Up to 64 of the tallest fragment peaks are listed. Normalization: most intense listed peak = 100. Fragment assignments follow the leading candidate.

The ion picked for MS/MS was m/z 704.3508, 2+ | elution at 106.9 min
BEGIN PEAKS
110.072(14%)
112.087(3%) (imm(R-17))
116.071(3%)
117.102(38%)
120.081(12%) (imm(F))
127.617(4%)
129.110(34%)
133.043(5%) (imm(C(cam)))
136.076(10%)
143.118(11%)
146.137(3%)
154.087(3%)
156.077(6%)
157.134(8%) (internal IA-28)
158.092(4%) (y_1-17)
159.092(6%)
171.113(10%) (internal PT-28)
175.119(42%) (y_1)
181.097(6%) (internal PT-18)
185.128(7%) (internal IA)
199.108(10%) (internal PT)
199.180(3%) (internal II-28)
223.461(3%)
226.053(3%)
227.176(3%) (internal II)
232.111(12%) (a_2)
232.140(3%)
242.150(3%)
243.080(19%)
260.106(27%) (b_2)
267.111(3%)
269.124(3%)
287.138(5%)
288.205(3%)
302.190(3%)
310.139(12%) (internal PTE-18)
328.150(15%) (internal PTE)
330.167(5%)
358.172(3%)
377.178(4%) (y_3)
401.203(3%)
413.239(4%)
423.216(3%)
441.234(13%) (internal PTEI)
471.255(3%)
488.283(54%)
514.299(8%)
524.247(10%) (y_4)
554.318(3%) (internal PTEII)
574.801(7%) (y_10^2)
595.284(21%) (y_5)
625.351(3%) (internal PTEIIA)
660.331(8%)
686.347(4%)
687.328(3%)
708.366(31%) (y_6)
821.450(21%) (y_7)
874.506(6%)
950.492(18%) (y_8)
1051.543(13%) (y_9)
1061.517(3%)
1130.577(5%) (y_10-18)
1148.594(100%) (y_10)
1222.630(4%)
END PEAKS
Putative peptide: VC[+57.0215]PTEIIAFSDR
Posterior probability: 99%
Other contenders: none in contention
Formula: C61H98N16O20S; Theoretical neutral mass: 1406.6864 Da; Precursor mass error: +0.5 ppm; Share of listed intensity explained: 60%; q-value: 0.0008; Source protein: Peroxiredoxin-1 (PRDX1, Q06830); Position in protein: 51-62

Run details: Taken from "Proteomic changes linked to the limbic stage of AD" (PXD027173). Sample from Homo sapiens. Sample details: material: brain tissue, entorhinal cortex; clinical group: Alzheimer's disease (Braak stage III-IV); extract: NAS-d3 chemical acetylation, unenriched peptides (global proteome and acetylome). The proteins underwent trypsin digestion. Tandem mass spectra were obtained on Q Exactive HF by means of HCD fragmentation.